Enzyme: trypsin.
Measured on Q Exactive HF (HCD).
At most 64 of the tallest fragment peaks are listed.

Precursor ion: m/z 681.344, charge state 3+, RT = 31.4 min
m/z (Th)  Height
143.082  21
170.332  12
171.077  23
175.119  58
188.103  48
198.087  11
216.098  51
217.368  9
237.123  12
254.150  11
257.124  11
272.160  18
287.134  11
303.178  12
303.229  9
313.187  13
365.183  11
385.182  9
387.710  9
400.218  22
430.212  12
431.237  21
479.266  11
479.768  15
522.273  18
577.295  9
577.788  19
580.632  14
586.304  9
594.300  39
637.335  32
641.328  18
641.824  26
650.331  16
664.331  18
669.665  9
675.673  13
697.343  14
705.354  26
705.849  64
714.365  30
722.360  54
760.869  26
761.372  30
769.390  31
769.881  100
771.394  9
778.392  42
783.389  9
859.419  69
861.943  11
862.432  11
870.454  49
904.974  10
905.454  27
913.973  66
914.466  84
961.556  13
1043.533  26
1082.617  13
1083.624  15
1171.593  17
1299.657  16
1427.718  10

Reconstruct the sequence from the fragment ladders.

Neutral precursor mass: 2041.010 Da, from m/z 681.344 at charge 3+.

y ions: C-terminus first, starting mass water plus a proton (19.018):
y1 175.119: +156.101 = R
y2 303.178: +128.059 = Q
y3 431.237: +128.059 = Q
y4 594.300: +163.063 = Y
y5 722.360: +128.060 = Q
y6 859.419: +137.059 = H
y? 1043.533: +184.114 = a gap, perhaps A + L/I
y? 1171.593: +128.060 = Q
y? 1299.657: +128.064 = Q
y? 1427.718: +128.061 = Q
Step from the last y ion to MH+: 614.30 = a gap of unknown composition

These singly charged ions give only part of the sequence: <614.30>QQQ<184.114>HQYQQR.

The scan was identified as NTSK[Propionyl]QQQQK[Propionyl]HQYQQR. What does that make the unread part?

NTSK[Propionyl]Q accounts for the 614.30 gap (calc. 614.302).
K[Propionyl] accounts for the 184.114 gap (calc. 184.121).
Total: 2041.009 Da calculated, 2041.010 Da from the precursor.

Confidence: fairly high, 90%
Fragment assignments: 175.12 [y1 +R], 303.18 [y2 +Q], 431.24 [y3 +Q], 594.30 [y4 +Y], 722.36 [y5 +Q], 859.42 [y6 +H], 430.21 [y6(2+)], 1043.53 [y7 +K[Propionyl]], 522.27 [y7(2+)], 1171.59 [y8 +Q], 586.30 [y8(2+)], 1299.66 [y9 +Q], 650.33 [y9(2+)], 1427.72 [y10 +Q], 714.37 [y10(2+)], 778.39 [y11(2+) +Q], 870.45 [y12(2+) +K[Propionyl]], 913.97 [y13(2+) +S], 216.10 [b2 +NT], 577.79 [y8-NH3(2+)], 641.82 [y9-NH3(2+)], 705.85 [y10-NH3(2+)], 769.88 [y11-NH3(2+)], 861.94 [y12-NH3(2+)], 905.45 [y13-NH3(2+)], 198.09 [b2-H2O], 188.10 [a2], 675.67 [prec-NH3(3+)], 254.15 [SK[Propionyl]-H2O internal], 257.12 [QQ internal], 272.16 [SK[Propionyl] internal], 313.19 [K[Propionyl]Q internal], 385.18 [QQQ internal], 400.22 [SK[Propionyl]Q internal]